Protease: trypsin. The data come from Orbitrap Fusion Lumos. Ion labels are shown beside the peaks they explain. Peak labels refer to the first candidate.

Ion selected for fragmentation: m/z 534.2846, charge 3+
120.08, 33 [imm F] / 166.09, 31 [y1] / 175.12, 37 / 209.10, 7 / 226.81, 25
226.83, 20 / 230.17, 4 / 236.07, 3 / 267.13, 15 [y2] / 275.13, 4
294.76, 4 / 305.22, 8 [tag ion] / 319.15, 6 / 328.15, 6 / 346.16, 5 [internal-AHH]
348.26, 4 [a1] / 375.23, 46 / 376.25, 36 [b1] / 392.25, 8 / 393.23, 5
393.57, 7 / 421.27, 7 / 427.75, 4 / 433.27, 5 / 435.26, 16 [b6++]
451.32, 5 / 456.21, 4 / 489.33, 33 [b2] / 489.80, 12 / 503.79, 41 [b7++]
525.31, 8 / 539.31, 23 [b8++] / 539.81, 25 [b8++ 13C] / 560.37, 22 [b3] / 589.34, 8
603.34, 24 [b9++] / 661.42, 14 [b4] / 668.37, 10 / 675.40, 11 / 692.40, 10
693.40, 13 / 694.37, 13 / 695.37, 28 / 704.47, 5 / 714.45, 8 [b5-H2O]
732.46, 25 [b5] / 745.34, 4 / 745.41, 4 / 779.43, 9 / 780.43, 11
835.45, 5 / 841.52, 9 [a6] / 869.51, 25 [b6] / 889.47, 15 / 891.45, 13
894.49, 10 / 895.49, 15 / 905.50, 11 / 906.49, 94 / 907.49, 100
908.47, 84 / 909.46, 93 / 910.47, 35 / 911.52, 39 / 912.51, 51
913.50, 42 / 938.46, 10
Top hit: [TMTpro]-AIATAHHAQETF
Confidence: 99%
Formula: C65[13C]7H110N18[15N]2O21 | Error: -0.6 ppm | Explained intensity: 29% | Precursor neutral mass: 1599.832 Da